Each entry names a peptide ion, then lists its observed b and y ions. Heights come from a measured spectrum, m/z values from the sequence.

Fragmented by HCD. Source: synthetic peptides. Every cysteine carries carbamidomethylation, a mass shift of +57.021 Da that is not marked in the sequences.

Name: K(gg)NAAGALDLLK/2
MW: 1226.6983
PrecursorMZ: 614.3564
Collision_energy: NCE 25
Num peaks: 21
147.113 21 y(1)
260.197 13 y(2)
357.188 27 b(2)
373.281 17 y(3)
428.225 39 b(3)
484.762 3 b(9)(2+)
488.308 12 y(4)
499.262 22 b(4)
541.304 3 b(10)(2+)
556.284 5 b(5)
601.392 12 y(5)
627.321 8 b(6)
672.429 10 y(6)
729.451 64 y(7)
740.405 7 b(7)
800.488 71 y(8)
855.432 19 b(8)
871.525 100 y(9)
968.516 22 b(9)
985.568 33 y(10)
1081.600 18 b(10)

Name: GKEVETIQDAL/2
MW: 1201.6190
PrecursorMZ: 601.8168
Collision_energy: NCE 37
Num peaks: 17
132.102 100 y(1)
186.124 45 b(2)
203.139 52 y(2)
315.166 33 b(3)
318.166 4 y(3)
322.666 5 b(6)(2+)
379.208 3 b(7)(2+)
414.235 53 b(4)
446.225 11 y(4)
500.751 4 b(9)(2+)
536.269 5 b(10)(2+)
543.277 42 b(5)
644.325 60 b(6)
757.409 47 b(7)
885.468 9 b(8)
1000.495 41 b(9)
1071.532 8 b(10)

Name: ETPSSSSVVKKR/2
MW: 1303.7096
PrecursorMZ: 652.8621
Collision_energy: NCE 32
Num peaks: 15
175.119 5 y(1)
231.098 3 b(2)
303.214 3 y(2)
431.309 3 y(3)
445.775 7 y(8)(2+)
489.291 5 y(9)(2+)
530.377 6 y(4)
537.817 100 y(10)(2+)
588.341 8 y(11)(2+)
629.446 3 y(5)
716.478 6 y(6)
803.510 9 y(7)
890.542 12 y(8)
977.574 15 y(9)
1074.627 19 y(10)

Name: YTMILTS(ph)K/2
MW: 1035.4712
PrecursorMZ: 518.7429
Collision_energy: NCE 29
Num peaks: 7
147.113 34 y(1)
265.118 86 b(2)
396.159 13 b(3)
528.243 40 y(4)
641.327 47 y(5)
772.367 100 y(6)
873.415 38 y(7)

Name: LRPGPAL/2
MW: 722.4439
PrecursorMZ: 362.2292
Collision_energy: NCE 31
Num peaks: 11
132.102 43 y(1)
203.139 2 y(2)
261.163 23 b(5)(2+)
270.192 33 b(2)
296.682 4 b(6)(2+)
300.192 15 y(3)
357.213 7 y(4)
424.267 100 b(4)
454.266 13 y(5)
592.357 47 b(6)
610.367 5 y(6)

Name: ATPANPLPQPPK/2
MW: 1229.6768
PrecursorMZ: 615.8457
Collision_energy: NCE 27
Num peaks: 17
147.113 3 y(1)
173.092 5 b(2)
244.166 21 y(2)
270.145 1 b(3)
341.182 2 b(4)
341.218 18 y(3)
388.737 3 y(7)(2+)
445.758 7 y(8)(2+)
455.225 3 b(5)
529.803 100 y(10)(2+)
566.330 14 y(5)
580.327 5 y(11)(2+)
679.414 3 y(6)
776.466 50 y(7)
890.509 18 y(8)
961.547 7 y(9)
1058.599 15 y(10)

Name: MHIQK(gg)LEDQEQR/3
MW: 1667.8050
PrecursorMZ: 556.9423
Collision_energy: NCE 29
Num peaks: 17
175.119 26 y(1)
269.107 93 b(2)
303.178 27 y(2)
376.697 9 b(5)(2+)
382.191 24 b(3)
432.220 38 y(3)
433.239 14 b(6)(2+)
497.761 14 b(7)(2+)
510.249 29 b(4)
560.279 57 y(4)
580.289 20 y(8)(2+)
675.306 96 y(5)
700.860 17 y(10)(2+)
752.387 20 b(5)
769.390 28 y(11)(2+)
804.348 100 y(6)
917.432 40 y(7)

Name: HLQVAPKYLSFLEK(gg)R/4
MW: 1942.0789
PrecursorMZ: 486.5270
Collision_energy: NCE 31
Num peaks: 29
175.119 11 y(1)
251.150 17 b(2)
275.161 3 b(5)(2+)
323.687 2 b(6)(2+)
330.195 9 y(4)(2+)
379.209 12 b(3)
387.735 1 b(7)(2+)
403.730 2 y(5)(2+)
417.257 30 y(2)
447.246 1 y(6)(2+)
469.266 7 b(8)(2+)
478.277 26 b(4)
489.277 16 y(11)(3+)
525.808 7 b(9)(2+)
546.299 100 y(3)
549.314 48 b(5)
569.324 12 b(10)(2+)
590.330 5 b(14)(3+)
642.859 12 b(11)(2+)
646.367 4 b(6)
649.367 1 y(9)(2+)
659.383 39 y(4)
697.893 6 y(10)(2+)
699.401 2 b(12)(2+)
774.462 5 b(7)
806.452 4 y(5)
893.484 3 y(6)
937.525 1 b(8)
1006.568 3 y(7)

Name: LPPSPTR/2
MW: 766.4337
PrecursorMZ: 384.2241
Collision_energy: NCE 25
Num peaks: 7
211.144 16 b(2)
279.156 8 y(5)(2+)
327.682 83 y(6)(2+)
373.219 3 y(3)
460.251 3 y(4)
557.304 100 y(5)
654.357 5 y(6)

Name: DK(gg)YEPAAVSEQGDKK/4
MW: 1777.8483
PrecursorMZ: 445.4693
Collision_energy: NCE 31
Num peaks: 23
147.113 18 y(1)
275.208 32 y(2)
325.643 3 b(4)(2+)
352.682 3 y(6)(2+)
358.172 31 b(2)
374.169 8 b(5)(2+)
377.200 24 y(11)(3+)
396.198 42 y(7)(2+)
445.733 47 y(8)(2+)
447.256 24 y(4)
481.251 41 y(9)(2+)
516.770 26 y(10)(2+)
521.235 58 b(3)
565.296 77 y(11)(2+)
575.315 24 y(5)
629.817 5 y(12)(2+)
650.278 44 b(4)
704.357 24 y(6)
791.389 100 y(7)
818.368 7 b(6)
890.458 25 y(8)
961.495 29 y(9)
1032.532 18 y(10)

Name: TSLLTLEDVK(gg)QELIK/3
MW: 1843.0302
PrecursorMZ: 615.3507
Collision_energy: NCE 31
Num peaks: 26
147.113 43 y(1)
187.144 24 y(3)(2+)
189.087 73 b(2)
260.197 22 y(2)
302.171 30 b(3)
373.281 15 y(3)
415.255 13 b(4)
436.764 14 y(6)(2+)
486.298 19 y(7)(2+)
502.324 23 y(4)
516.303 6 b(5)
543.811 12 y(8)(2+)
608.333 20 y(9)(2+)
630.382 41 y(5)
664.875 39 y(10)(2+)
715.398 100 y(11)(2+)
758.429 2 b(7)
771.940 84 y(12)(2+)
828.483 48 y(13)(2+)
871.999 18 y(14)(2+)
872.520 65 y(6)
971.588 19 y(7)
1086.615 41 y(8)
1215.658 39 y(9)
1328.742 11 y(10)
1429.790 8 y(11)

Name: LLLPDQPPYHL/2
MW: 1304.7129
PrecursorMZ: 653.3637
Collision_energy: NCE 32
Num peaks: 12
132.102 8 y(1)
227.175 100 b(2)
269.161 11 y(2)
340.259 5 b(3)
483.738 37 y(8)(2+)
529.277 8 y(4)
540.280 17 y(9)(2+)
626.330 86 y(5)
754.388 12 y(6)
869.415 11 y(7)
966.468 80 y(8)
1079.552 11 y(9)

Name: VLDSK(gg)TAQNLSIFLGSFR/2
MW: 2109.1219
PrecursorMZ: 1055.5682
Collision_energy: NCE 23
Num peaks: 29
175.119 11 y(1)
322.187 13 y(2)
409.219 8 y(3)
466.241 66 y(4)
579.325 35 y(5)
657.357 33 b(5)
726.393 100 y(6)
727.394 33 y(13)(2+)
758.404 28 b(6)
829.441 25 b(7)
839.477 22 y(7)
848.462 11 y(14)(2+)
891.979 40 y(15)(2+)
926.509 54 y(8)
949.492 42 y(16)(2+)
957.500 22 b(8)
1006.034 9 y(17)(2+)
1039.594 27 y(9)
1071.543 17 b(9)
1153.636 36 y(10)
1184.627 37 b(10)
1271.659 13 b(11)
1281.695 25 y(11)
1352.732 29 y(12)
1384.743 42 b(12)
1453.780 34 y(13)
1531.812 14 b(13)
1644.896 26 b(14)
1701.917 6 b(15)

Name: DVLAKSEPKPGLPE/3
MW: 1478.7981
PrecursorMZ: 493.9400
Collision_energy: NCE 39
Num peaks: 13
148.060 19 y(1)
215.103 26 b(2)
245.113 100 y(2)
328.187 12 b(3)
399.224 6 b(4)
512.271 10 y(5)
527.319 2 b(5)
541.298 2 y(10)(2+)
614.351 3 b(6)
640.366 2 y(6)
737.419 7 y(7)
743.393 5 b(7)
953.494 5 y(9)